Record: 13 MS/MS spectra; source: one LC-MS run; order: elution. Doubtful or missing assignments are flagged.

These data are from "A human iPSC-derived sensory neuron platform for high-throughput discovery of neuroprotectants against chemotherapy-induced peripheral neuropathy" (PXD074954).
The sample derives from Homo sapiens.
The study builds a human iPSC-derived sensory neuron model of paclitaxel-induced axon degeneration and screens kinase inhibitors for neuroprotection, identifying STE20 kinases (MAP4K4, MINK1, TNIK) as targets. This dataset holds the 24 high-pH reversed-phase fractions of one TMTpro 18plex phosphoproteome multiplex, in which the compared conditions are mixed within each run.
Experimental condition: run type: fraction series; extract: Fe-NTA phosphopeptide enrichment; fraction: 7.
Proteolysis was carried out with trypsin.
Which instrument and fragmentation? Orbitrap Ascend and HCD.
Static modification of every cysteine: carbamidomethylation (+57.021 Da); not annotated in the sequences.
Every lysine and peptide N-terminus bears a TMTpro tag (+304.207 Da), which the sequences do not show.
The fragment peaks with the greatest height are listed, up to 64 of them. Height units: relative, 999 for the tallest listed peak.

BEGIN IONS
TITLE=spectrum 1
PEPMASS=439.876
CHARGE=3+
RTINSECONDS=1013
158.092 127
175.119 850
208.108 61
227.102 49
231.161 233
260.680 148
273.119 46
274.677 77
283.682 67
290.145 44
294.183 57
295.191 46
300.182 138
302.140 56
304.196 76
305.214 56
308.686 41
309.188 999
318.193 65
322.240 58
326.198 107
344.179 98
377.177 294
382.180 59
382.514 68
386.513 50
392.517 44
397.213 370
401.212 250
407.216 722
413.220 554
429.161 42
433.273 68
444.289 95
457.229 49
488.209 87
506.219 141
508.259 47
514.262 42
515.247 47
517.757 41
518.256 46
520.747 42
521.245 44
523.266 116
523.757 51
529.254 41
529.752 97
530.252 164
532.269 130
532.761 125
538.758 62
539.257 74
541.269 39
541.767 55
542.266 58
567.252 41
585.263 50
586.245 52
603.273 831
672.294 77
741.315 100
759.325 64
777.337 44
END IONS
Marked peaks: y1 = 175.119 | y2 = 290.145 | y3 = 377.177 | y4 = 506.219 | y5 = 603.273 | y5++ = 302.140 | b1++ = 231.161 | b2++ = 274.677 | y1-NH3 = 158.092 | y2-NH3 = 273.119 | y4-H2O = 488.209 | y5-H2O = 585.263 | y5-NH3 = 586.245 | y6-H3PO4 = 672.294 | y7-H3PO4 = 759.325 | b3-H3PO4++ = 309.188 | b7-H3PO4++ = 523.266 | parent-H3PO4+++ = 407.216 | int PE = 227.102 | int PESD = 429.161 | whole tag = 305.214
Interpretation: RSS[Phospho]PESDR (0.98)

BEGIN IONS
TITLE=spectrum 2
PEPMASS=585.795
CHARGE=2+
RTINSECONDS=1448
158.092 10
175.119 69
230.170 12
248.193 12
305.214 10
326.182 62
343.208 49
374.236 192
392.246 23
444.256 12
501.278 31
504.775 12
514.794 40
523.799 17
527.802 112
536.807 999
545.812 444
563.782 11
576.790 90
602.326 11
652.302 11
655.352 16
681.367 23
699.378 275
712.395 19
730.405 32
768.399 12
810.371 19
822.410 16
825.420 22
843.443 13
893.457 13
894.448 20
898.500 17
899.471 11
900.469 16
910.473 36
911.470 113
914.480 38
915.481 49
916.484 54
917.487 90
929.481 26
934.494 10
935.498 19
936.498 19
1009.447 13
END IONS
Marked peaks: y1 = 175.119 | y3 = 343.208 | y4 = 444.256 | y5 = 501.278 | y6 = 602.326 | y7 = 699.378 | y1-NH3 = 158.092 | y3-NH3 = 326.182 | y7-H2O = 681.367 | b3-H2O = 652.302 | b5-H3PO4 = 730.405 | b5-H2O = 810.371 | b7-H3PO4 = 898.500 | parent-H3PO4++ = 536.807 | parent-H2O++ = 576.790 | whole tag = 305.214
Interpretation: S[Phospho]PTGTPAR (0.99)

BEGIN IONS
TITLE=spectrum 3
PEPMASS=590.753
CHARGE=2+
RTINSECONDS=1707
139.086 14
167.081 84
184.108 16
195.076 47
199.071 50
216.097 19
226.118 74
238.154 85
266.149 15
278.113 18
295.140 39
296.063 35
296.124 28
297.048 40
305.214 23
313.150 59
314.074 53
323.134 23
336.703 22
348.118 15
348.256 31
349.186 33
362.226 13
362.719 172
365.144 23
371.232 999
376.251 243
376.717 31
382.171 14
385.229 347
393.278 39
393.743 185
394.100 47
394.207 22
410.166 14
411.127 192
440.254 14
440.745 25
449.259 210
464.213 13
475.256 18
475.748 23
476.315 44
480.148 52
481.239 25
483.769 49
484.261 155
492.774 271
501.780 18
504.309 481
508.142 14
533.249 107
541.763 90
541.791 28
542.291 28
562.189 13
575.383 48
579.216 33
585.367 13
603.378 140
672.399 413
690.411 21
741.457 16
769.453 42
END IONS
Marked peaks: y2 = 314.074 | y3 = 411.127 | b1 = 376.251 | b2 = 504.309 | b3 = 603.378 | y2-H3PO4 = 216.097 | y2-H2O = 296.063 | y2-NH3 = 297.048 | y3-H3PO4 = 313.150 | y3-NH3 = 394.100 | y4-H3PO4 = 480.148 | y5-H3PO4 = 579.216 | b3-H2O = 585.367 | b4-H3PO4 = 672.399 | b5-H3PO4 = 769.453 | a1 = 348.256 | a2 = 476.315 | a3 = 575.383 | parent-H3PO4++ = 541.763 | whole tag = 305.214
Interpretation: AQVS[Phospho]PQS[Phospho] (0.99)

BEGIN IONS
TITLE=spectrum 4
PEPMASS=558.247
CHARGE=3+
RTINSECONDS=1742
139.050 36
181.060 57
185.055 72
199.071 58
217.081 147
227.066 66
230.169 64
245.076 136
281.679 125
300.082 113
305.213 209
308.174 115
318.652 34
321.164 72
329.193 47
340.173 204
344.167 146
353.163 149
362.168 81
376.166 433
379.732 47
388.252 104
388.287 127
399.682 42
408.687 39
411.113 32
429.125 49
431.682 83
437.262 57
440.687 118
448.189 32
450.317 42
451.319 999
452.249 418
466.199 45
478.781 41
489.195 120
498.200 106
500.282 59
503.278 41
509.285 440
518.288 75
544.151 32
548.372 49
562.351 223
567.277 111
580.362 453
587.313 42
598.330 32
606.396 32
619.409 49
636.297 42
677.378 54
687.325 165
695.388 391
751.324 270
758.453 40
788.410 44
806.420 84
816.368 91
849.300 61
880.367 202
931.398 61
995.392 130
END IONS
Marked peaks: y1 = 451.319 | y2 = 580.362 | y3 = 695.388 | b1 = 452.249 | b2 = 567.277 | b4 = 849.300 | y2-H2O = 562.351 | y2-H2O++ = 281.679 | y3-H2O = 677.378 | y4-H2O = 806.420 | b2-CH4SO = 503.278 | b3-H3PO4 = 636.297 | b4-H3PO4 = 751.324 | b5-H3PO4 = 880.367 | b6-H3PO4 = 995.392 | int DE-CO = 217.081 | int DE-H2O = 227.066 | int DE = 245.076 | whole tag = 305.213
Interpretation: M[Oxidation]DS[Phospho]DEDEK (0.99)

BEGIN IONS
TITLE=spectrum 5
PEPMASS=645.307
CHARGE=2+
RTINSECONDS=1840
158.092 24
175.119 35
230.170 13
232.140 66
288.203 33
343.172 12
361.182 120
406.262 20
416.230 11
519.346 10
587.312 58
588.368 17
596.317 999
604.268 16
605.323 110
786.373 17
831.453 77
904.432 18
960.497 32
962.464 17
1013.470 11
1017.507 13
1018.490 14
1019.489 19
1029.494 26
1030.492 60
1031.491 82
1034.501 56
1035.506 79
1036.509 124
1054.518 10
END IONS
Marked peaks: y1 = 175.119 | y2 = 232.140 | y3 = 361.182 | y5 = 604.268 | b1 = 406.262 | b2 = 519.346 | y1-NH3 = 158.092 | y3-H2O = 343.172 | y7-H3PO4 = 786.373 | b3-H3PO4 = 588.368 | b5-H3PO4 = 831.453 | b6-H3PO4 = 960.497 | b7-H3PO4 = 1017.507 | parent-H3PO4++ = 596.317
Interpretation: TLS[Phospho]QDEGR (0.99)

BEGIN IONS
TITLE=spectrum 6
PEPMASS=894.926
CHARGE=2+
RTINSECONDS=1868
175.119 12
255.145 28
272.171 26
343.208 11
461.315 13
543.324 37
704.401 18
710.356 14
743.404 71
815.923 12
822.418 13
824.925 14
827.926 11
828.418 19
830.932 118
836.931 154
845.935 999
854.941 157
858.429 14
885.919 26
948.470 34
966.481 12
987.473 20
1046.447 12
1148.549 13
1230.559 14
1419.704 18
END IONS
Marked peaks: y1 = 175.119 | y2 = 272.171 | y3 = 343.208 | y5 = 543.324 | y7 = 743.404 | y8 = 858.429 | y9 = 987.473 | b1 = 461.315 | b6 = 1046.447 | y2-NH3 = 255.145 | y12-H3PO4 = 1230.559 | b4-H3PO4 = 704.401 | b6-H3PO4 = 948.470 | b8-H3PO4 = 1148.549 | b11-H3PO4 = 1419.704 | b11-H3PO4++ = 710.356 | parent-H3PO4++ = 845.935 | parent-H2O++ = 885.919
Interpretation: RSSS[Phospho]EDAESLAPR (0.35) or RS[Phospho]SSEDAESLAPR (0.35) or RSS[Phospho]SEDAESLAPR (0.25)
The fragments leave the site open.

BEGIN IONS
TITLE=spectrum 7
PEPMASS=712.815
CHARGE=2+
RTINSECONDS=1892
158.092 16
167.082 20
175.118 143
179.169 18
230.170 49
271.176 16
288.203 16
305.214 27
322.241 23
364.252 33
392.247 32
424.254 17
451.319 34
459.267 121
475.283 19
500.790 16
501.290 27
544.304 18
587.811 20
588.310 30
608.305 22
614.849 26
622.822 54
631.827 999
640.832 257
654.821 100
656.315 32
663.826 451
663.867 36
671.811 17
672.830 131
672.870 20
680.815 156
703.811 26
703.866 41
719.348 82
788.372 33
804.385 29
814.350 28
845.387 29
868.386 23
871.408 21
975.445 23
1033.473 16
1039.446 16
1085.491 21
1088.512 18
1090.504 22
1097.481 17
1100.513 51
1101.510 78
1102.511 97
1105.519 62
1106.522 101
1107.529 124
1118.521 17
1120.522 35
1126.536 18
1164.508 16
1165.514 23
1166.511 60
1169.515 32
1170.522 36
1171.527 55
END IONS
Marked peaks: y1 = 175.118 | y2 = 288.203 | y4 = 459.267 | y5 = 588.310 | y6 = 719.348 | b1 = 392.247 | y1-NH3 = 158.092 | y2-NH3 = 271.176 | y7-H3PO4 = 788.372 | b2-CH4SO = 475.283 | b3-H3PO4 = 608.305 | b5-H3PO4 = 868.386 | b7-H3PO4 = 1039.446 | a1 = 364.252 | parent-H3PO4++ = 663.826 | parent-CH4SO++ = 680.815 | parent-H2O++ = 703.811 | whole tag = 305.214
Interpretation: SM[Oxidation]S[Phospho]MEGNIR (0.98)

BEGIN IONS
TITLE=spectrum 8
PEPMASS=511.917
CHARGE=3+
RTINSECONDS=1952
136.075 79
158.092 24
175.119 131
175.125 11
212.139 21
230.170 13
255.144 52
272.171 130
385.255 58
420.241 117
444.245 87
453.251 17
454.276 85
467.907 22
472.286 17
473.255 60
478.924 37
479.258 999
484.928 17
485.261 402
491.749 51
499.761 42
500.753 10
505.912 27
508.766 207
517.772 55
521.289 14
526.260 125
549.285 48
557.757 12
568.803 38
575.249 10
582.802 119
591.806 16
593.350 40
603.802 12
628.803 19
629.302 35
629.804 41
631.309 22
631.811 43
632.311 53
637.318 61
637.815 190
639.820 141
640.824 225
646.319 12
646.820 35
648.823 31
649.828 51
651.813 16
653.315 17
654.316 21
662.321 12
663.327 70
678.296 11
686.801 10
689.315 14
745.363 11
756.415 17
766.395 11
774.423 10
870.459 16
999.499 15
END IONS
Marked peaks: y1 = 175.119 | y2 = 272.171 | y3 = 385.255 | y8++ = 557.757 | b1 = 420.241 | b2 = 549.285 | b3 = 663.327 | b5++ = 491.749 | b6++ = 575.249 | y1-NH3 = 158.092 | y2-NH3 = 255.144 | y4-H3PO4 = 454.276 | y7-H3PO4++ = 444.245 | y8-H3PO4++ = 508.766 | b6-H3PO4++ = 526.260 | b7-H3PO4++ = 582.802 | a2 = 521.289 | parent-H3PO4+++ = 479.258 | parent-H2O+++ = 505.912 | immonium Y = 136.075
Interpretation: DENYRS[Phospho]LPR (0.99)

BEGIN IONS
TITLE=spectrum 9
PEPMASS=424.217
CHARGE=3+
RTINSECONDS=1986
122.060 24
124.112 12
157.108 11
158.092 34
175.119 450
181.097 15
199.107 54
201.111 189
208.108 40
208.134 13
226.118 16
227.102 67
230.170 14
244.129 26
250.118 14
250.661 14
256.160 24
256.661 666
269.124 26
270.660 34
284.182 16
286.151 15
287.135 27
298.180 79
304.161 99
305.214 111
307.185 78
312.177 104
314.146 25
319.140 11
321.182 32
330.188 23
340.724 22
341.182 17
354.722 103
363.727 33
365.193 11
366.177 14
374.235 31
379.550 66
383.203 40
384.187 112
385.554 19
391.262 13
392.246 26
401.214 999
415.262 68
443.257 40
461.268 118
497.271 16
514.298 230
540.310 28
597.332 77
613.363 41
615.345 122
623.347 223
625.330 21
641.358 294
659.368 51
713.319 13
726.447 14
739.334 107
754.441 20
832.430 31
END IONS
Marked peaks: y1 = 175.119 | y2 = 304.161 | y3 = 401.214 | y3++ = 201.111 | y4 = 514.298 | y5 = 615.345 | b1 = 392.246 | y1-H2O = 157.108 | y1-NH3 = 158.092 | y2-H2O = 286.151 | y2-NH3 = 287.135 | y3-H2O = 383.203 | y3-NH3 = 384.187 | y4-NH3 = 497.271 | y5-H2O = 597.332 | b2-H3PO4 = 461.268 | b4-H3PO4 = 659.368 | b4-H2O = 739.334 | int PT-H2O = 181.097 | int PT = 199.107 | int PE = 227.102 | whole tag = 305.214
Interpretation: SS[Phospho]PTLPER (0.95)

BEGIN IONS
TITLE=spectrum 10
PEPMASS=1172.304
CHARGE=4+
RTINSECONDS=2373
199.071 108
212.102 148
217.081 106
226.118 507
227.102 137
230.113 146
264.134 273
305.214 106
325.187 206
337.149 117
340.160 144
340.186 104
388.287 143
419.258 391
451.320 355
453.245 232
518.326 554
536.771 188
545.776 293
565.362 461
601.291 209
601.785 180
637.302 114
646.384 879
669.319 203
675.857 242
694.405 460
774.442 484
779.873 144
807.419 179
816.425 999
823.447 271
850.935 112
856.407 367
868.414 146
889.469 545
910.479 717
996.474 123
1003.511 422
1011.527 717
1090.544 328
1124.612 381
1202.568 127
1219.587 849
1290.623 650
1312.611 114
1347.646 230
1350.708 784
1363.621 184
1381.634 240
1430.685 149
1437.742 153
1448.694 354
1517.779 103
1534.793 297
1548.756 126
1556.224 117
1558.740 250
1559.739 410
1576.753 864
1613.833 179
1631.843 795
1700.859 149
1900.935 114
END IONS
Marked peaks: y1 = 451.320 | y2 = 565.362 | y3 = 694.405 | y4 = 823.447 | y5 = 910.479 | y6 = 1011.527 | y7 = 1124.612 | y9 = 1350.708 | y9++ = 675.857 | y10 = 1437.742 | y11 = 1534.793 | y12 = 1631.843 | y12++ = 816.425 | b1 = 419.258 | b2 = 518.326 | b3 = 646.384 | b4 = 774.442 | b5 = 889.469 | b6 = 1003.511 | b7 = 1090.544 | b8 = 1219.587 | b9 = 1290.623 | b10 = 1347.646 | b11 = 1448.694 | b12 = 1576.753 | b15 = 1900.935 | y12-H2O = 1613.833 | y12-H2O++ = 807.419 | y13-H3PO4 = 1700.859 | y13-H3PO4++ = 850.935 | b8-NH3 = 1202.568 | b11-H2O = 1430.685 | b12-H2O = 1558.740 | a12 = 1548.756 | int SE-H2O = 199.071 | int TQ-H2O = 212.102 | int SE = 217.081 | int QP = 226.118 | int PE = 227.102 | int TQ = 230.113 | int PQV = 325.187 | int PEL = 340.186 | int QPQV = 453.245 | int PQVQTD = 669.319 | whole tag = 305.214 | b12-H2O iso1 = 1559.739
Interpretation: NVQQDNSEAGTQPQVQTDAQQTSQS[Phospho]PPSPELTSEENK (0.80) or NVQQDNSEAGTQPQVQTDAQQTS[Phospho]QSPPSPELTSEENK (0.05)
The fragments leave the site open.

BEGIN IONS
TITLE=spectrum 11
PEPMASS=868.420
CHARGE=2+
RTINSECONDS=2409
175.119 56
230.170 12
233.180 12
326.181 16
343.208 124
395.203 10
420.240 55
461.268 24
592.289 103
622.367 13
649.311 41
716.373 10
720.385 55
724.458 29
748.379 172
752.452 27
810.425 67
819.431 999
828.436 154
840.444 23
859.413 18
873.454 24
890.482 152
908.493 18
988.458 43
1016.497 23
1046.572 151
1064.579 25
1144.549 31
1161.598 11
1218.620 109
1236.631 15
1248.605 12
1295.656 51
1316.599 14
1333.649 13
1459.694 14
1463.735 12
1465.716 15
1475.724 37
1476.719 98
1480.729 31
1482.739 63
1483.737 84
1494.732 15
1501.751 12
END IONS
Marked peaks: y1 = 175.119 | y3 = 343.208 | y10 = 988.458 | y12 = 1144.549 | y14 = 1316.599 | b1 = 420.240 | b3 = 592.289 | b4 = 649.311 | b5 = 748.379 | b9 = 1016.497 | y3-NH3 = 326.181 | y6-H3PO4 = 622.367 | y10-H3PO4 = 890.482 | y12-H3PO4 = 1046.572 | y13-H3PO4 = 1161.598 | y14-H3PO4 = 1218.620 | b12-H3PO4 = 1295.656 | b14-H3PO4 = 1463.735 | a5 = 720.385 | parent-H3PO4++ = 819.431 | parent-H2O++ = 859.413
Interpretation: DGDGVPGGGPLS[Phospho]PAR (0.99)

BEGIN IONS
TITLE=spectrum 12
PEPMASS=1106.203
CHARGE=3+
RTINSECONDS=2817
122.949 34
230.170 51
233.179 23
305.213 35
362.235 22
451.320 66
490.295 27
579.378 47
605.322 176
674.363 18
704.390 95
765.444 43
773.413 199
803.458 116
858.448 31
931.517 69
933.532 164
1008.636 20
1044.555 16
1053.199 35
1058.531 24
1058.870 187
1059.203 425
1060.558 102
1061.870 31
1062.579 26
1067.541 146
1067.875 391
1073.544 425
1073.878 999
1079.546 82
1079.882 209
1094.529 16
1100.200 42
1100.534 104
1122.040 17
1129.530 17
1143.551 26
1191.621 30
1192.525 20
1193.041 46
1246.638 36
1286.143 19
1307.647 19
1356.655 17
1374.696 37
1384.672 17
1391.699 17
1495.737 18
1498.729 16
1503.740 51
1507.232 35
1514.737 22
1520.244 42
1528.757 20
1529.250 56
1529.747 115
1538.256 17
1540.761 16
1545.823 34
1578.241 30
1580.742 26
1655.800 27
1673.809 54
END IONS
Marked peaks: y1 = 451.320 | y2 = 579.378 | y4 = 765.444 | y6 = 933.532 | y7 = 1062.579 | y8 = 1191.621 | y9++ = 674.363 | y11 = 1545.823 | y11++ = 773.413 | y20++ = 1356.655 | b1 = 362.235 | b2 = 490.295 | b3 = 605.322 | b4 = 704.390 | b5 = 803.458 | b6 = 931.517 | b7 = 1060.558 | b8 = 1246.638 | b9 = 1374.696 | b10 = 1503.740 | y7-H2O = 1044.555 | y13-H3PO4++ = 858.448 | y20-H3PO4++ = 1307.647 | b12-H3PO4 = 1673.809 | b17-H3PO4++ = 1143.551 | parent-H3PO4+++ = 1073.544 | parent-H2O+++ = 1100.200 | parent-NH3+++ = 1100.534 | whole tag = 305.213 | parent-H3PO4+++ iso1 = 1073.878
Interpretation: GQDVVQEWQETS[Phospho]PTREEPAGEQK (0.90) or GQDVVQEWQET[Phospho]SPTREEPAGEQK (0.05)
The fragments leave the site open.

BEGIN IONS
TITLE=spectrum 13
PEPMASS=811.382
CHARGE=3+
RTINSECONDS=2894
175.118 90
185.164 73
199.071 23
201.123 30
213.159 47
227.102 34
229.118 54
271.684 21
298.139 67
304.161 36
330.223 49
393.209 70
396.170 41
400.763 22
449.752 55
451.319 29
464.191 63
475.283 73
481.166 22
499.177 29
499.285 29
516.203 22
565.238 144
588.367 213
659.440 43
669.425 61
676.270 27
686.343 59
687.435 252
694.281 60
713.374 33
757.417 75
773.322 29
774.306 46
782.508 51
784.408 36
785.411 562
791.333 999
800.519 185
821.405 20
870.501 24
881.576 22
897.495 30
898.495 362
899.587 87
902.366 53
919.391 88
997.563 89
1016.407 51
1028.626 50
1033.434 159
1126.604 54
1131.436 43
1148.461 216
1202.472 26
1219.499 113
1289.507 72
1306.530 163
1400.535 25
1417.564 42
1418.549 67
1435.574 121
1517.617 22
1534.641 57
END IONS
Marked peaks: y1 = 175.118 | y2 = 304.161 | y3 = 464.191 | y4 = 565.238 | y5 = 694.281 | y6 = 791.333 | y6++ = 396.170 | y7 = 919.391 | y8 = 1033.434 | y9 = 1148.461 | y10 = 1219.499 | y11 = 1306.530 | y12 = 1435.574 | y13 = 1534.641 | b3 = 686.343 | b4 = 785.411 | b5 = 898.495 | b6 = 997.563 | b7 = 1126.604 | y5-H2O = 676.270 | y6-H2O = 773.322 | y6-NH3 = 774.306 | y7-NH3 = 902.366 | y8-NH3 = 1016.407 | y9-NH3 = 1131.436 | y10-NH3 = 1202.472 | y11-NH3 = 1289.507 | y12-H2O = 1417.564 | y12-NH3 = 1418.549 | y13-NH3 = 1517.617 | b2-H3PO4 = 475.283 | b3-H3PO4 = 588.367 | b4-H3PO4 = 687.435 | b5-H3PO4 = 800.519 | b6-H3PO4 = 899.587 | b7-H3PO4 = 1028.626 | a4 = 757.417 | a5 = 870.501 | int LV-CO = 185.164 | int VE-CO = 201.123 | int LV = 213.159 | int PE = 227.102 | int VE = 229.118
Interpretation: TS[Phospho]LVIVESADNQPETCER (0.65) or T[Phospho]SLVIVESADNQPETCER (0.35)
The fragments leave the site open.